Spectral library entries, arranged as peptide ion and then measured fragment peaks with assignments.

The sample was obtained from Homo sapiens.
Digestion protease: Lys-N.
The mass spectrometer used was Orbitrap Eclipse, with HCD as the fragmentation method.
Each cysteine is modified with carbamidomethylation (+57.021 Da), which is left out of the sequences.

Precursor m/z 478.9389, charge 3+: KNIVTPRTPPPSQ
120.0805 / 8.99
129.1020 / 58.63
130.0494 / 60.30 = y1-NH3
136.0753 / 58.46
145.0604 / 12.38
147.0761 / 66.23 = y1
159.0765 / 12.66
229.0330 / 23.67
234.1077 / 16.00 = y2
244.1282 / 8.63
278.6747 / 16.19 = b5++
284.1349 / 28.86
327.2046 / 15.73 = b6++
336.5379 / 9.08
348.1612 / 8.96
361.1876 / 10.37
374.1967 / 9.16
420.2566 / 12.08
421.1945 / 14.73
424.2657 / 18.52
428.7611 / 14.07
429.2633 / 100.00
435.1985 / 8.93
435.7069 / 10.23
446.7396 / 10.59
455.2927 / 15.78 = b4
455.7739 / 26.35 = b8++
470.2815 / 29.33
482.2913 / 8.98
504.3047 / 15.12 = b9++
520.2576 / 12.26
552.8273 / 10.77 = b10++
553.3219 / 11.02
649.3011 / 15.53
721.3613 / 10.67
739.3663 / 8.74
812.3681 / 10.26
873.6823 / 8.73
913.4610 / 8.37
933.5180 / 10.62
ID confidence: near certain

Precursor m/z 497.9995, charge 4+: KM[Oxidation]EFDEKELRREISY
120.0807 / 65.43 = immonium F
129.1019 / 97.02
136.0759 / 64.06 = immonium Y
165.0535 / 12.88
179.6577 / 12.34
182.0819 / 21.84 = y1
185.0917 / 15.65
195.8826 / 12.61
229.0289 / 63.33
327.8583 / 13.79
381.2151 / 17.20
392.8891 / 13.18
435.5700 / 100.00
441.5703 / 13.37 = y10+++
468.7647 / 23.88 = y7++
477.2652 / 16.94
477.7385 / 20.72
477.9950 / 22.86
493.7527 / 19.17
493.9988 / 21.45
533.2846 / 28.12 = y8++
553.8212 / 17.66
597.3346 / 45.80 = y9++
599.6317 / 28.49
603.2800 / 17.32
615.3177 / 22.17
650.2471 / 16.42 = b5-NH3
661.8560 / 38.60 = y10++
719.3661 / 33.96 = y11++
719.8779 / 19.26
771.4457 / 13.89
792.8962 / 24.08 = y12++
ID confidence: near certain